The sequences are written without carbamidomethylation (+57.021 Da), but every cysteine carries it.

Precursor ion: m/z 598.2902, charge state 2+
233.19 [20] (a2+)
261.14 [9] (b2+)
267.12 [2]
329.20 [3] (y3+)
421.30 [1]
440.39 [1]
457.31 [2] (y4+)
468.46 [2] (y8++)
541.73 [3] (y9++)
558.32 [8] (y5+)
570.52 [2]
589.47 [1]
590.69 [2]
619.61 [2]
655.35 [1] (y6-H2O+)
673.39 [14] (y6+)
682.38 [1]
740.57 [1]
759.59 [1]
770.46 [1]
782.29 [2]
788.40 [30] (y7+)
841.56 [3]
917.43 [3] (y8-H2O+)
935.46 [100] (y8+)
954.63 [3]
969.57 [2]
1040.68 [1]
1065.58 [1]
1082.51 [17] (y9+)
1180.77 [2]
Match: LFFDDTQGPR
Estimated confidence: 99%
Mods: none; Chemical formula: C54H78N14O17; Calculated monoisotopic mass: 1194.5669 Da; Mass error: -0.9 ppm; Order taken from the database: G8-R10

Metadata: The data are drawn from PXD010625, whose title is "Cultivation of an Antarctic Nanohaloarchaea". Conditions of this sample: run type: fraction series; organism: Candidatus Nanohaloarchaeum antarcticus with Halorubrum lacusprofundi (enrichment co-culture); material: cells (whole cell protein extract); extract: SDS-PAGE gel slice, in-gel trypsin digest; fraction: gel slice 52-95 kDa. The peptides come from proteins digested with trypsin. Run on Orbitrap Fusion Lumos. Fragments were measured at unit resolution, so match them within 0.5 m/z.